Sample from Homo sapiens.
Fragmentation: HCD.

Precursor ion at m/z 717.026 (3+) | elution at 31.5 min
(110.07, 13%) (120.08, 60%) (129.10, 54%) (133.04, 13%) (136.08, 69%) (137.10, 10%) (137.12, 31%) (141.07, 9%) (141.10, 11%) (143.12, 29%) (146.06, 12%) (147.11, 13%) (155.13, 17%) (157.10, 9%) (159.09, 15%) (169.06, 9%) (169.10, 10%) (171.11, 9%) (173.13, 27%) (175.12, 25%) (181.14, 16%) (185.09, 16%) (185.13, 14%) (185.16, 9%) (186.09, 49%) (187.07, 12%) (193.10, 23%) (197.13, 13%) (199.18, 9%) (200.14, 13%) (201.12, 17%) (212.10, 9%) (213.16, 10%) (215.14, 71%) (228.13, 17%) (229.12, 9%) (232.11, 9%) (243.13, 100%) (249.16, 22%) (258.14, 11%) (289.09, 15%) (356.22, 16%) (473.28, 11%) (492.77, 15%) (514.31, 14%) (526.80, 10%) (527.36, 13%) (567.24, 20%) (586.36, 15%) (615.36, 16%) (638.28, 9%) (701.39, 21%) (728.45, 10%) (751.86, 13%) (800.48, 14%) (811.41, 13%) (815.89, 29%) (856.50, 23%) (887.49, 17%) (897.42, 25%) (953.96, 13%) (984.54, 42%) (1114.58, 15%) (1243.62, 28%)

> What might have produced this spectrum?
{"LELYGAC[Carbamidomethyl]VEEEGALTGGPKR": "confident, 99%"}

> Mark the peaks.
133.04 -> C(cam) immonium, 136.08 -> Y immonium, 175.12 -> y1, 212.10 -> GGP internal, 215.14 -> a2, 243.13 -> b2, 289.09 -> GAC[Carbamidomethyl] internal, 356.22 -> b3, 514.31 -> y5, 615.36 -> y6, 728.45 -> y7, 751.86 -> y14^2, 815.89 -> y16^2, 856.50 -> y9, 897.42 -> y17^2, 953.96 -> y18^2, 1114.58 -> y11, 1243.62 -> y12

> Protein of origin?
Rhotekin (RTKN, Q9BST9), residues 193 to 212.

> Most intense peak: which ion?
The signal at m/z 243.13 corresponds to b2, namely the first 2 residues (LE), charge 1+.

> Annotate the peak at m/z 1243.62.
The ion y12 accounts for m/z 1243.62: the last 12 residues (EEEGALTGGPKR), charge 1+.

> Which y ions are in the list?
y1, y5, y6, y7, y9, y11, y12, y14, y16, y17 and y18.